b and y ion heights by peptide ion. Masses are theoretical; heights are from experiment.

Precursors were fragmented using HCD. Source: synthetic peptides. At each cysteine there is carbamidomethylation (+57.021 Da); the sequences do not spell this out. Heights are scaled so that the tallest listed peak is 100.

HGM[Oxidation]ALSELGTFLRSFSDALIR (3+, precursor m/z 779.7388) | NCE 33
1100.575: 58% y20++
1072.064: 28% y19++
998.547: 100% y18++
963.028: 46% y17++
933.446: 32% b17++
908.484: 15% y8
906.486: 74% y16++
862.970: 15% y15++
832.417: 12% b15++
798.449: 39% y14++
741.907: 17% y13++
532.796: 11% y9++
472.324: 80% y4
413.160: 15% b4
342.123: 18% b3
195.088: 84% b2
175.119: 58% y1

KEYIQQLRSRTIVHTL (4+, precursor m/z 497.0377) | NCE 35
808.468: 37% b13++
782.968: 15% y13++
758.933: 13% b12++
726.426: 26% y12++
619.683: 42% y15+++
618.683: 4% b15+++
585.000: 44% b14+++
576.669: 49% y14+++
539.314: 36% b13+++
522.314: 11% y13+++
506.291: 11% b12+++
484.620: 7% y12+++
469.277: 9% y4
421.208: 16% b3
370.208: 11% y3
258.145: 10% b2
233.150: 100% y2
132.102: 80% y1

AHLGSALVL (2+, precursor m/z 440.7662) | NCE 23
749.430: 42% b8
672.429: 1% y7
650.362: 100% b7
537.278: 17% b6
466.241: 1% b5
379.209: 1% b4
375.219: 4% b8++
344.254: 1% y3
325.685: 6% b7++
322.187: 2% b3
269.143: 1% b6++
231.170: 16% y2
209.103: 1% b2
132.102: 32% y1

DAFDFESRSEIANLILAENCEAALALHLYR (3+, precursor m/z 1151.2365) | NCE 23
1892.939: 6% b17
1856.969: 5% y16
1821.902: 10% b16
1743.885: 16% y15
1708.818: 19% b15
1630.801: 26% y14
1595.734: 10% b14
1559.785: 24% y27++
1559.763: 24% y13
1557.764: 6% b28++
1501.222: 10% b27++
1482.650: 10% b13
1432.692: 6% b26++
1430.721: 24% y12
1368.607: 11% b12
1340.632: 7% b24++
1316.678: 15% y11
1297.570: 13% b11
1284.090: 5% b23++
1248.571: 3% b22++
1184.485: 11% b10
1156.647: 14% y10
1148.531: 4% b20++
1078.070: 5% y19++
1068.516: 3% b19++
1042.552: 3% y18++
1027.605: 18% y9
1011.494: 3% b18++
985.530: 6% y17++
968.411: 4% b8
956.568: 24% y8
946.973: 8% b17++
928.988: 6% y16++
911.455: 14% b16++
885.531: 20% y7
872.446: 13% y15++
854.912: 25% b15++
815.904: 16% y14++
798.370: 100% b14++
780.385: 6% y13++
772.446: 31% y6
741.828: 47% b13++
725.278: 3% b6
715.864: 12% y12++
701.409: 23% y5
684.807: 11% b12++
658.843: 7% y11++
649.288: 6% b11++
592.746: 3% b10++
588.325: 37% y4
514.306: 7% y9++
478.787: 2% y8++
451.266: 21% y3
449.167: 5% b4
338.182: 17% y2
175.119: 11% y1

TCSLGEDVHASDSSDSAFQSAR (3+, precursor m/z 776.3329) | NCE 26
1465.630: 3% y14
1328.571: 9% y13
1257.534: 13% y12
1170.502: 3% y11
1113.472: 2% y21++
1055.475: 7% y10
1033.457: 100% y20++
989.940: 25% y19++
968.443: 5% y9
933.398: 56% y18++
904.888: 8% y17++
881.411: 5% y8
840.366: 7% y16++
782.853: 14% y15++
766.384: 10% y7
763.293: 3% b7
733.319: 14% y14++
679.352: 5% y6
648.266: 1% b6
636.762: 1% b12++
608.315: 11% y5
535.732: 1% b10++
500.214: 2% b9++
462.202: 1% b4
461.247: 5% y4
349.118: 14% b3
333.188: 5% y3
304.661: 1% y5++
262.086: 42% b2
175.119: 3% y1

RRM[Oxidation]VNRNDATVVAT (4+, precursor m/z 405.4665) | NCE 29
714.878: 14% b12++
665.344: 73% b11++
615.810: 15% b10++
565.286: 2% b9++
530.773: 2% y10++
529.767: 7% b8++
500.600: 8% b13+++
476.921: 46% b12+++
472.254: 2% b7++
443.898: 100% b11+++
415.232: 2% b6++
410.876: 71% b10+++
377.193: 8% b9+++
353.514: 23% b8+++
315.172: 1% b7+++
313.210: 1% b2
280.160: 1% b4++
230.626: 1% b3++
191.103: 17% y2
157.108: 1% b2++
120.066: 72% y1

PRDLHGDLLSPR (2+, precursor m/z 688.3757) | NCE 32
1201.632: 8% b11
1122.590: 30% y10
1104.580: 10% b10
894.479: 14% y8
791.379: 77% b7
585.372: 100% y5
452.735: 14% b8++
369.188: 12% b3
272.172: 24% y2
254.161: 31% b2
175.119: 67% y1

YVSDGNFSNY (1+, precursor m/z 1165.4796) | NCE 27
1002.416: 7% y9
984.406: 25% b9
903.348: 50% y8
870.363: 30% b8
816.316: 9% y7
783.331: 100% b7
701.289: 13% y6
644.267: 11% y5
636.262: 63% b6
530.225: 28% y4
522.219: 15% b5
465.198: 24% b4
383.156: 25% y3
350.171: 13% b3
296.124: 23% y2
263.139: 31% b2
182.081: 2% y1

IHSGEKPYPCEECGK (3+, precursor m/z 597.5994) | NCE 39
1139.450: 26% y9
1042.397: 12% y8
879.333: 100% y7
782.281: 30% y6
770.824: 3% y13++
727.308: 2% y12++
652.341: 2% b6
622.250: 16% y5
524.246: 6% b5
493.208: 18% y4
440.170: 18% y7++
364.165: 37% y3
338.182: 7% b3
251.150: 68% b2
204.134: 17% y2
147.113: 28% y1

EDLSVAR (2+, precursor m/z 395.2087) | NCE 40
660.367: 6% y6
545.341: 23% y5
432.257: 100% y4
358.161: 1% b3
345.224: 35% y3
246.156: 43% y2
245.077: 10% b2
175.119: 60% y1